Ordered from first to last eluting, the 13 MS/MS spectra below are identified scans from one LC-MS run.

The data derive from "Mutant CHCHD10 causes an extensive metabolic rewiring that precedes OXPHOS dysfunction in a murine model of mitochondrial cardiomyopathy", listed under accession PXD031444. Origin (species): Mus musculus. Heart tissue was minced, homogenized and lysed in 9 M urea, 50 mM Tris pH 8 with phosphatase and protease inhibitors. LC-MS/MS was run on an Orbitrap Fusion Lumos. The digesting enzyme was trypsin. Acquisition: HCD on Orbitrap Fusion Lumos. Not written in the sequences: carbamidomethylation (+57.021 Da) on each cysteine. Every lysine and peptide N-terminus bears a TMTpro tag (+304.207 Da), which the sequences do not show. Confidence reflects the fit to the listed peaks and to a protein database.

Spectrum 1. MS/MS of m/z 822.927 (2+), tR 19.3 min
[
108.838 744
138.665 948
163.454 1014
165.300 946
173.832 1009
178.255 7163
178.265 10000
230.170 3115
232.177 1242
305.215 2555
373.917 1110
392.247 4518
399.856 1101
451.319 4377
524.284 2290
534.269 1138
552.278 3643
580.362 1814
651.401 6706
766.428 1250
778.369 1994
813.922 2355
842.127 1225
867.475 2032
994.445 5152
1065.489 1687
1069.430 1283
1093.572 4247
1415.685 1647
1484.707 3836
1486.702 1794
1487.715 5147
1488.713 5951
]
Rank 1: SCPETDAEK
Estimated confidence: secure, 99%
Backbone bonds with an ion: 7 of 8
Taxon: Mus musculus
Neutral mass: 1643.839 Da
Annotation: 305.215 [cleaved tag] | 392.247 [b1] | 451.319 [y1] | 524.284 [a2] | 534.269 [b2-H2O] | 552.278 [b2] | 580.362 [y2] | 651.401 [y3] | 766.428 [y4] | 778.369 [b4] | 813.922 [precursor-H2O++] | 867.475 [y5] | 994.445 [b6] | 1065.489 [b7] | 1093.572 [y7]

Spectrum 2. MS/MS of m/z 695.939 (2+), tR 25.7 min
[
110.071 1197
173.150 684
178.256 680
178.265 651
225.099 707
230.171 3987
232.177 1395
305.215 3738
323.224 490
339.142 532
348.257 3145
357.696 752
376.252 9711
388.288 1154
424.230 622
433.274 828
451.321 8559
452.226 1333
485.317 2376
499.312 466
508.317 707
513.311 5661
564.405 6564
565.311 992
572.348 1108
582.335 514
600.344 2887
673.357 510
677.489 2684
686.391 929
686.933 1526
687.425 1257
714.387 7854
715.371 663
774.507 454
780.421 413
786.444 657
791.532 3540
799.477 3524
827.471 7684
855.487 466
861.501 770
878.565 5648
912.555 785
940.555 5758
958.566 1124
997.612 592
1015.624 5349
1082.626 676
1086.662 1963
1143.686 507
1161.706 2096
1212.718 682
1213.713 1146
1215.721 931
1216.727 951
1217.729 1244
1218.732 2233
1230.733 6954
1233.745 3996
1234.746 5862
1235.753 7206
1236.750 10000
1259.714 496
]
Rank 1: AHSNILK
Estimated confidence: secure, 99%
Backbone bonds with an ion: 6 of 6
Taxon: Mus musculus
Neutral mass: 1389.863 Da
Annotation: 110.071 [imm(H)] | 225.099 [HS internal] | 305.215 [cleaved tag] | 339.142 [HSN internal] | 348.257 [a1] | 357.696 [b4++] | 376.252 [b1] | 451.321 [y1] | 452.226 [HSNI internal] | 485.317 [a2] | 499.312 [y6-H2O++] | 508.317 [y6++] | 513.311 [b2] | 564.405 [y2] | 572.348 [a3] | 582.335 [b3-H2O] | 600.344 [b3] | 677.489 [y3] | 686.391 [a4] | 686.933 [precursor-H2O++] | 687.425 [precursor-NH3++] | 714.387 [b4] | 774.507 [y4-NH3] | 791.532 [y4] | 799.477 [a5] | 827.471 [b5] | 878.565 [y5] | 912.555 [a6] | 940.555 [b6] | 997.612 [y6-H2O] | 1015.624 [y6]

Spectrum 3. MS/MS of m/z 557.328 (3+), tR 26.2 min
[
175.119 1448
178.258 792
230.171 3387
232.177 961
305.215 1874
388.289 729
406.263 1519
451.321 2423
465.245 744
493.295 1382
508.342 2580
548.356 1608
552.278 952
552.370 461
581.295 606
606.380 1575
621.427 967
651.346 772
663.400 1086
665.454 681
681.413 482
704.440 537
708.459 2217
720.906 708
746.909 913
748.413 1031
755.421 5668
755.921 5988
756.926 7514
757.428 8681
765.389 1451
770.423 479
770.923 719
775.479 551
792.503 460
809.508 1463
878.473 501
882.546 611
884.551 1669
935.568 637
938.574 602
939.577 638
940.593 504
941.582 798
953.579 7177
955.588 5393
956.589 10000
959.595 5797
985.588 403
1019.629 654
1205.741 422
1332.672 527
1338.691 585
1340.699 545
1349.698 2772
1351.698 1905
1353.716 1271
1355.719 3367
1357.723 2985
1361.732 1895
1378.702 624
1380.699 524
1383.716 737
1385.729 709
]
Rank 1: CSVNLANKR
Estimated confidence: probable, 90%
Backbone bonds with an ion: 6 of 8
Taxon: Mus musculus
Neutral mass: 1668.962 Da
Annotation: 175.119 [y1] | 305.215 [cleaved tag] | 465.245 [b1] | 552.278 [b2] | 651.346 [b3] | 704.440 [y3-NH3] | 765.389 [b4] | 775.479 [y4-NH3] | 792.503 [y4] | 878.473 [b5] | 1019.629 [y6] | 1205.741 [y8]

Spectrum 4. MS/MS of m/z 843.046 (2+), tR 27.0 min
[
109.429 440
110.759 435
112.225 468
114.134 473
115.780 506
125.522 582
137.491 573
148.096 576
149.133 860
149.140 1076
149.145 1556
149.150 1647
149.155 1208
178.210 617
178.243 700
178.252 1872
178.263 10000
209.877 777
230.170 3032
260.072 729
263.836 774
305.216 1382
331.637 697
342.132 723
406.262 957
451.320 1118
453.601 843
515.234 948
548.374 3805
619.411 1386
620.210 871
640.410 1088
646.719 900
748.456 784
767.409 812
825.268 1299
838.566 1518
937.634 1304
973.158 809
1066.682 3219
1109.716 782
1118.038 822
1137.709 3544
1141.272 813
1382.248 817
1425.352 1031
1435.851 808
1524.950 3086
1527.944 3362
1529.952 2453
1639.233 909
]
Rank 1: TKVEAPK
Estimated confidence: secure, 99%
Backbone bonds with an ion: 6 of 6
Taxon: Mus musculus
Neutral mass: 1684.077 Da
Annotation: 305.216 [cleaved tag] | 406.262 [b1] | 451.320 [y1] | 548.374 [y2] | 619.411 [y3] | 640.410 [y6++] | 748.456 [y4] | 838.566 [b2] | 937.634 [b3] | 1066.682 [b4] | 1109.716 [a5] | 1137.709 [b5]

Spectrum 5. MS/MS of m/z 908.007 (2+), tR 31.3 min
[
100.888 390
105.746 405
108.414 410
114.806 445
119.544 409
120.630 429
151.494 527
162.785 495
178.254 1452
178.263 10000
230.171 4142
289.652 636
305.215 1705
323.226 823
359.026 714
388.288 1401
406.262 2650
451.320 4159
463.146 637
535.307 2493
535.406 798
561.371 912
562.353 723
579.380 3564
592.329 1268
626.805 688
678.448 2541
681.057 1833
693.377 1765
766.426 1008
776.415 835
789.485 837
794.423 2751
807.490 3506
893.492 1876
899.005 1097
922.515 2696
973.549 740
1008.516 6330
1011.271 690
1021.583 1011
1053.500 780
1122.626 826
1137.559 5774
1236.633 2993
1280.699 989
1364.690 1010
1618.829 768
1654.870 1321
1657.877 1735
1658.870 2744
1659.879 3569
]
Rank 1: TEGTTVDEVQK
Estimated confidence: secure, 99%
Backbone bonds with an ion: 10 of 10
Taxon: Mus musculus
Neutral mass: 1813.999 Da
Annotation: 305.215 [cleaved tag] | 406.262 [b1] | 451.320 [y1] | 535.307 [b2] | 561.371 [y2-H2O] | 562.353 [y2-NH3] | 579.380 [y2] | 592.329 [b3] | 678.448 [y3] | 693.377 [b4] | 766.426 [a5] | 776.415 [b5-H2O] | 789.485 [y4-H2O] | 794.423 [b5] | 807.490 [y4] | 893.492 [b6] | 899.005 [precursor-H2O++] | 922.515 [y5] | 1008.516 [b7] | 1021.583 [y6] | 1122.626 [y7] | 1137.559 [b8] | 1236.633 [b9] | 1280.699 [y9] | 1364.690 [b10]

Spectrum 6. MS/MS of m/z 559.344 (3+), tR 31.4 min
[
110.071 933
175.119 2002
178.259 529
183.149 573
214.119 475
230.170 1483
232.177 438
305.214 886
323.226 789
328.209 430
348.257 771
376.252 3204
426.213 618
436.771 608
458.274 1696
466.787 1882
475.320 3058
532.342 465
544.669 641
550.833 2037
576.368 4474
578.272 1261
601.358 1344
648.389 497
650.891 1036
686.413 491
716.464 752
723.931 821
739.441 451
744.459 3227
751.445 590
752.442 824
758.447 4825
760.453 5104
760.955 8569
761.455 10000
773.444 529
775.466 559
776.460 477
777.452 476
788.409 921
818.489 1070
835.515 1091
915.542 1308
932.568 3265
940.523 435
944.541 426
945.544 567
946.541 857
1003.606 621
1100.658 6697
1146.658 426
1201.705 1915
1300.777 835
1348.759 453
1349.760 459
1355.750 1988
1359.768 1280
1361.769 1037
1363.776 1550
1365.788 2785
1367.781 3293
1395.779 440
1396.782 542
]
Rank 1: AVTPAPPMKR
Estimated confidence: secure, 99%
Backbone bonds with an ion: 7 of 9
Taxon: Mus musculus
Neutral mass: 1675.010 Da
Annotation: 175.119 [y1] | 305.214 [cleaved tag] | 348.257 [a1] | 376.252 [b1] | 458.274 [y5-NH3++] | 466.787 [y5++] | 475.320 [b2] | 550.833 [y7++] | 576.368 [b3] | 601.358 [y8++] | 650.891 [y9++] | 716.464 [a5] | 744.459 [b5] | 818.489 [y4-NH3] | 835.515 [y4] | 915.542 [y5-NH3] | 932.568 [y5] | 1003.606 [y6] | 1100.658 [y7] | 1201.705 [y8] | 1300.777 [y9]

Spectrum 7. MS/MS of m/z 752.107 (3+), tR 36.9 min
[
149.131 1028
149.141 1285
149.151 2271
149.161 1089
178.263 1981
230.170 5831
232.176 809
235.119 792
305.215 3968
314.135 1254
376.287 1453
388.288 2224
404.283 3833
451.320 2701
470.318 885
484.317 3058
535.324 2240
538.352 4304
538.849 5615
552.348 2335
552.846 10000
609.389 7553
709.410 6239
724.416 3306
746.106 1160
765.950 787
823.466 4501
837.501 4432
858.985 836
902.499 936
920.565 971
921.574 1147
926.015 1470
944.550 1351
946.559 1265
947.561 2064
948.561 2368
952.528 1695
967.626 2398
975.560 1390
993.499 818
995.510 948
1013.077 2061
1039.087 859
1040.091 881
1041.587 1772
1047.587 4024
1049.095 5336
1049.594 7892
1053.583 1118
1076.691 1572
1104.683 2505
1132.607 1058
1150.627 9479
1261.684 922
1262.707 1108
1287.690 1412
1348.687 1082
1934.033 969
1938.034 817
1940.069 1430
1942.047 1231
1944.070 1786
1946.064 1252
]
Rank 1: VMKHPTDLDASK
Estimated confidence: secure, 99%
Backbone bonds with an ion: 11 of 11
Taxon: Mus musculus
Neutral mass: 2253.299 Da
Annotation: 235.119 [HP internal] | 305.215 [cleaved tag] | 314.135 [PTD internal] | 376.287 [a1] | 404.283 [b1] | 451.320 [y1] | 484.317 [b3++] | 535.324 [b2] | 538.352 [y2] | 552.846 [b4++] | 609.389 [y3] | 709.410 [b7++] | 724.416 [y4] | 746.106 [precursor-H2O+++] | 765.950 [b8++] | 823.466 [b9++] | 837.501 [y5] | 858.985 [b10++] | 902.499 [b11++] | 926.015 [y11++] | 952.528 [y6] | 967.626 [b3] | 1053.583 [y7] | 1076.691 [a4] | 1104.683 [b4] | 1132.607 [y8-H2O] | 1150.627 [y8] | 1287.690 [y9]

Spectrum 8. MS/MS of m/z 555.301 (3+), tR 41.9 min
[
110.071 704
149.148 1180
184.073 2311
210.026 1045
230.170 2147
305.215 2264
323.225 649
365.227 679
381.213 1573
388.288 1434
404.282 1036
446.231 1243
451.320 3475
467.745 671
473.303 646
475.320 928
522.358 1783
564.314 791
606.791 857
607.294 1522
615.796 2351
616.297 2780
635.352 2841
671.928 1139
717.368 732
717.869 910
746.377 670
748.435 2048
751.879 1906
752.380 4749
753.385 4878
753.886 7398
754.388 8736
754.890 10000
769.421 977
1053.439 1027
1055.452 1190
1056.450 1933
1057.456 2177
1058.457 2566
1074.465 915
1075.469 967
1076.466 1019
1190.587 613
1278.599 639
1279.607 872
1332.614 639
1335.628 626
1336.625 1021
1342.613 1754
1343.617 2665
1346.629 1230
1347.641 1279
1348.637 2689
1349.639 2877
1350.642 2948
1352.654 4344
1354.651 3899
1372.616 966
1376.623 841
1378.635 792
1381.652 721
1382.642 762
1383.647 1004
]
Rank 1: VCALM(ox)SCAK
Estimated confidence: probable, 90%
Backbone bonds with an ion: 7 of 8
Taxon: Mus musculus
Neutral mass: 1662.881 Da
Annotation: 305.215 [cleaved tag] | 404.282 [b1] | 451.320 [y1] | 522.358 [y2] | 564.314 [b2] | 635.352 [b3] | 748.435 [b4] | 769.421 [y4]

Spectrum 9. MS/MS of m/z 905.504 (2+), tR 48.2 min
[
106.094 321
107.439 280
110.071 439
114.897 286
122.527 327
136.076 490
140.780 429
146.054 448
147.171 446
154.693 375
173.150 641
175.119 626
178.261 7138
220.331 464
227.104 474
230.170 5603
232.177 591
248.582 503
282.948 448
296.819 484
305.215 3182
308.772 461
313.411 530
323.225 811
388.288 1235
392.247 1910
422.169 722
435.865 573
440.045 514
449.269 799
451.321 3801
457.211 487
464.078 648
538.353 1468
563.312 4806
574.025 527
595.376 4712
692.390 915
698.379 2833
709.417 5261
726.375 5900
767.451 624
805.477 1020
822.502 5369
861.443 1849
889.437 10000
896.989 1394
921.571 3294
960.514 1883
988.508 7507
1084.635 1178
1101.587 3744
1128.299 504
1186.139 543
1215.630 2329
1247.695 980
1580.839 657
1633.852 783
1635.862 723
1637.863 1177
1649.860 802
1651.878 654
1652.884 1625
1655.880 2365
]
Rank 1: SGNYYVLNGSK
Estimated confidence: secure, 99%
Backbone bonds with an ion: 10 of 10
Taxon: Mus musculus
Neutral mass: 1808.993 Da
Annotation: 136.076 [imm(Y)] | 305.215 [cleaved tag] | 392.247 [b1] | 449.269 [b2] | 451.321 [y1] | 538.353 [y2] | 563.312 [b3] | 595.376 [y3] | 692.390 [y4-NH3] | 698.379 [a4] | 709.417 [y4] | 726.375 [b4] | 805.477 [y5-NH3] | 822.502 [y5] | 861.443 [a5] | 889.437 [b5] | 896.989 [precursor-NH3++] | 921.571 [y6] | 960.514 [a6] | 988.508 [b6] | 1084.635 [y7] | 1101.587 [b7] | 1215.630 [b8] | 1247.695 [y8]

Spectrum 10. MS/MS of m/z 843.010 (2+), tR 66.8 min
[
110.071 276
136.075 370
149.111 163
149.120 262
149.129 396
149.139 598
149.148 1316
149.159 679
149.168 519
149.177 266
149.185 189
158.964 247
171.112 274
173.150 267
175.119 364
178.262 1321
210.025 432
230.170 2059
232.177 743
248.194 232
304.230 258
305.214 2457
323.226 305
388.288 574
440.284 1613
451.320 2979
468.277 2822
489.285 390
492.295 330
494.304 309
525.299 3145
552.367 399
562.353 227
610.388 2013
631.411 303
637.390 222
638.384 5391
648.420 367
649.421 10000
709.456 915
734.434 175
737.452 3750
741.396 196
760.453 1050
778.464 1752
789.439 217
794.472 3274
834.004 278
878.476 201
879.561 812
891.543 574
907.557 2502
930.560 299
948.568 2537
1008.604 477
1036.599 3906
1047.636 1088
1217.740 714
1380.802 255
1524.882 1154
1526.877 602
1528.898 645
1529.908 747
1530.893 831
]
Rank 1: YGLVGLEPTK
Estimated confidence: secure, 99%
Backbone bonds with an ion: 9 of 9
Taxon: Mus musculus
Neutral mass: 1684.005 Da
Annotation: 136.075 [imm(Y)] | 171.112 [GL internal] | 305.214 [cleaved tag] | 440.284 [a1] | 451.320 [y1] | 468.277 [b1] | 525.299 [b2] | 552.367 [y2] | 610.388 [a3] | 631.411 [y3-H2O] | 638.384 [b3] | 649.421 [y3] | 709.456 [a4] | 737.452 [b4] | 760.453 [y4-H2O] | 778.464 [y4] | 794.472 [b5] | 834.004 [precursor-H2O++] | 879.561 [a6] | 891.543 [y5] | 907.557 [b6] | 930.560 [y6-H2O] | 948.568 [y6] | 1008.604 [a7] | 1036.599 [b7] | 1047.636 [y7] | 1217.740 [y9]

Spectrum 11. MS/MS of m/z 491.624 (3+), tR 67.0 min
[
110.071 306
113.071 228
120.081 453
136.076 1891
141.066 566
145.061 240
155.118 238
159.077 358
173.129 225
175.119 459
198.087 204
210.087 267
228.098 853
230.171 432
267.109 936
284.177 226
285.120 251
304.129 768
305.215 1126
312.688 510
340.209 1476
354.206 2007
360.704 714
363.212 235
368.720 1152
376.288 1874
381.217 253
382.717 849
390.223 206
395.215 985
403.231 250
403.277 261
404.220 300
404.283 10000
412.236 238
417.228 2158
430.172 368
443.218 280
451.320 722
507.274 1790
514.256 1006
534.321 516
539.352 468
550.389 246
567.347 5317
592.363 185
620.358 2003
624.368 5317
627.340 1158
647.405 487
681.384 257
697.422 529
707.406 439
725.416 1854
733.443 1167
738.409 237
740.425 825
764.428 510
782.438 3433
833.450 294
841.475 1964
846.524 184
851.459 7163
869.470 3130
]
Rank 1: SDIIILAMHR
Estimated confidence: probable, 90%
Backbone bonds with an ion: 7 of 9
Taxon: Mus musculus
Neutral mass: 1471.850 Da
Annotation: 110.071 [imm(H)] | 175.119 [y1] | 305.215 [cleaved tag] | 443.218 [y3] | 507.274 [b2] | 514.256 [y4] | 592.363 [a3] | 620.358 [b3] | 627.340 [y5] | 733.443 [b4] | 740.425 [y6] | 846.524 [b5]

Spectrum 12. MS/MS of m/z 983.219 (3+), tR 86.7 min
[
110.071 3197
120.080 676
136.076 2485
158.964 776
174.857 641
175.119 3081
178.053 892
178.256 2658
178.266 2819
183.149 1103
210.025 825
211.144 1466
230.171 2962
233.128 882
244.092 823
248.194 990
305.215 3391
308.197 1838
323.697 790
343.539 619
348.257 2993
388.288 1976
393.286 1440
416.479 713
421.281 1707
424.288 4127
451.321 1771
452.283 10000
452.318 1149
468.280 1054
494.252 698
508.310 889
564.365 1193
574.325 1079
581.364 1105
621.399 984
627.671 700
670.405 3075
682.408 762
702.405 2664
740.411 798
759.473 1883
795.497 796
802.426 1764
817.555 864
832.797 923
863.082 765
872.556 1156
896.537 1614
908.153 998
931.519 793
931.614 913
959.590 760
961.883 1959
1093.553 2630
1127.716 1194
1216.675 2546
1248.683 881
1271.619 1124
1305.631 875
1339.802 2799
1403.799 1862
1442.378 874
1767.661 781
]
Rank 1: FPPLISINENDPDLM(ox)NPIKR
Estimated confidence: probable, 90%
Backbone bonds with an ion: 7 of 19
Neutral mass: 2946.635 Da
Annotation: 120.080 [imm(F)] | 175.119 [y1] | 305.215 [cleaved tag] | 308.197 [PPL internal] | 421.281 [PPLI internal] | 424.288 [a1] | 452.283 [b1] | 508.310 [PPLIS internal] | 621.399 [PPLISI internal] | 670.405 [y9-CH4SO++] | 702.405 [y9++] | 759.473 [b4] | 817.555 [y4] | 872.556 [b5] | 959.590 [b6] | 961.883 [precursor-CH4SO+++] | 1127.716 [y7-CH4SO] | 1216.675 [y19-CH4SO++] | 1248.683 [y19++] | 1339.802 [y9-CH4SO] | 1403.799 [y9]

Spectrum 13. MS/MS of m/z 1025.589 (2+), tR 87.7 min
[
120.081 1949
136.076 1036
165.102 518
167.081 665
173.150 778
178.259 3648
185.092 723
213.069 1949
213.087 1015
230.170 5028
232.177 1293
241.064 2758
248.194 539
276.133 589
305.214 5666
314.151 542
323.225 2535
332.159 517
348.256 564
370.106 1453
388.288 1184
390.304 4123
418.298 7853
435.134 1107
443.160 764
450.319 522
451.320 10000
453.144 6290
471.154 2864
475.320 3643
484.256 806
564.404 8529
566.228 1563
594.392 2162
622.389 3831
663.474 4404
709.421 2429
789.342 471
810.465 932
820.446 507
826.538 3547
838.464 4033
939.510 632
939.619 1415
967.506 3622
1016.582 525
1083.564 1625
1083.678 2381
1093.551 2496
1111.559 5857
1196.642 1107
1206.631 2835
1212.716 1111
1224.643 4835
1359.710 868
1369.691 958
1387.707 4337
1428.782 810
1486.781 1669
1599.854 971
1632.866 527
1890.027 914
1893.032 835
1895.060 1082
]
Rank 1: LGFSEEGSLYVLK
Estimated confidence: secure, 99%
Backbone bonds with an ion: 11 of 12
Taxon: Mus musculus
Neutral mass: 2049.163 Da
Annotation: 120.081 [imm(F)] | 136.076 [imm(Y)] | 305.214 [cleaved tag] | 390.304 [a1] | 418.298 [b1] | 451.320 [y1] | 475.320 [b2] | 564.404 [y2] | 594.392 [a3] | 622.389 [b3] | 663.474 [y3] | 709.421 [b4] | 810.465 [a5] | 820.446 [b5-H2O] | 826.538 [y4] | 838.464 [b5] | 939.510 [a6] | 939.619 [y5] | 967.506 [b6] | 1016.582 [precursor-H2O++] | 1083.564 [a8] | 1083.678 [y7] | 1093.551 [b8-H2O] | 1111.559 [b8] | 1196.642 [a9] | 1206.631 [b9-H2O] | 1212.716 [y8] | 1224.643 [b9] | 1359.710 [a10] | 1369.691 [b10-H2O] | 1387.707 [b10] | 1428.782 [y10] | 1486.781 [b11] | 1599.854 [b12] | 1632.866 [y12]